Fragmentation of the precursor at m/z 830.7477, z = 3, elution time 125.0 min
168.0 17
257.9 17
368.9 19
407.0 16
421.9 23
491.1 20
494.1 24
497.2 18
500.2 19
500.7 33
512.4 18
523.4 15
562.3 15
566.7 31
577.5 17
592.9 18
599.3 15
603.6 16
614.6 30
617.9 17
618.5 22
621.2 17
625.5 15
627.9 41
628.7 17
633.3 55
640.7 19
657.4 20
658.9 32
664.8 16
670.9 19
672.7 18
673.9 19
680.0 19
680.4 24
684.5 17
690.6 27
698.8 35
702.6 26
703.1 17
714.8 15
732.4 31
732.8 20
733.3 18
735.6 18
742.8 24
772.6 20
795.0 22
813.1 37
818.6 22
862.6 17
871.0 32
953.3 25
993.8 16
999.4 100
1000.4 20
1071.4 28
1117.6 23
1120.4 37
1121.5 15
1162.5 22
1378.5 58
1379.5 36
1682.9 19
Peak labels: 633.3 -> y7, 732.4 -> y8 +V, 999.4 -> y11 +PAV, 500.7 -> y11(2+), 621.2 -> y13(2+) +EL, 421.9 -> b8(2+), 1120.4 -> b10 +DY, 625.5 -> b11(2+) +E, 1378.5 -> b12 +E, 795.0 -> b14(2+) +LP, 497.2 -> b5-H2O, 871.0 -> b16-H2O(2+), 257.9 -> b3 or b5(2+), 1000.4 -> y11 iso1, 1121.5 -> b10 iso1, 1379.5 -> b12 iso1
Peptide call: DAAEKIDVDYEELPAVVSAADAAK
Assignment confidence: probable
Modified residues: none
Chemical formula: C108H172N26O41
Explained intensity: 34%
Bond coverage: 8 of 23
Source protein: Aerobic-type carbon monoxide dehydrogenase homolog, large subunit (coxL1, Q0KEI3)
Observed mass: 2489.221 Da
Order not fixed by the main ion series: D1-V8, D9-Y10, A15-V16, S18-K24

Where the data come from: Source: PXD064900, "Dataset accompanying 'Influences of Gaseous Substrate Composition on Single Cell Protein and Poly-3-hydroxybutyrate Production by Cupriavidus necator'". The sample analysed here came from Cupriavidus necator H16. Cupriavidus necator was grown in bioreactors on different H2:CO2 gas ratios (1:1, 3:1, 8:1) to study single cell protein and PHB production. Cell pellets were sampled on days 0, 1 and 7 for label-free proteomics to compare protein expression across gas ratios and time. Proteins were digested with trypsin. Run on Orbitrap Fusion Lumos. The fragment scans are low resolution (about ±0.5 m/z).